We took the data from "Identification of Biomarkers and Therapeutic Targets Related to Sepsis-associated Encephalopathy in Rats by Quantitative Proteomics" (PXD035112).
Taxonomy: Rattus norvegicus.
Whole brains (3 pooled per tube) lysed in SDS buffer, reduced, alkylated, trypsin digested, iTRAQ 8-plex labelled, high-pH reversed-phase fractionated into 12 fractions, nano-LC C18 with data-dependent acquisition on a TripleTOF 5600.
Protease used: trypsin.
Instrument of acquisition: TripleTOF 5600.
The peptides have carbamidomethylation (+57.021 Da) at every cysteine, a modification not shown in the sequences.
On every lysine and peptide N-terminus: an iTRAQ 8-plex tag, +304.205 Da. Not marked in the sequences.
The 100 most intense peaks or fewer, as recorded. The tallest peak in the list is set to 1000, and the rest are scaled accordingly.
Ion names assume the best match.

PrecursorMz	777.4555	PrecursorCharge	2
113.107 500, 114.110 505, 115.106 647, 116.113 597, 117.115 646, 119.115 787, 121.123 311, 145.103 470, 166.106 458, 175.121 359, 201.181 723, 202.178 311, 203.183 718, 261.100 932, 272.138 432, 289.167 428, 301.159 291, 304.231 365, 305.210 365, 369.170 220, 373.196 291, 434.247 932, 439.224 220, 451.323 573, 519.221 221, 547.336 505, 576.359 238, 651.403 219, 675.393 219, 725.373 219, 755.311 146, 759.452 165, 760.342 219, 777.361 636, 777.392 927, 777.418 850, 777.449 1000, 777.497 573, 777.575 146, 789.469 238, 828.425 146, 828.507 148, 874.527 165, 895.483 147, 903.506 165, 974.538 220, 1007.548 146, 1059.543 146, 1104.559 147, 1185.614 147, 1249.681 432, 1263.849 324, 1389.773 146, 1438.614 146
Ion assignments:
y1 451.323
y3 651.403
y6 1007.548
b1 434.247
b2 547.336
b4 789.469
b5 903.506
b6 974.538
y5-NH3 2+ 439.224
precursor 2+ 777.449
tag ion 305.210
reporter ion 113.107
reporter ion 114.110
reporter ion 115.106
reporter ion 116.113
reporter ion 117.115
reporter ion 119.115
Proposed sequence: EIIENAEK (50%) / ELLENAEK (50%)
Observed mass: 1552.896 Da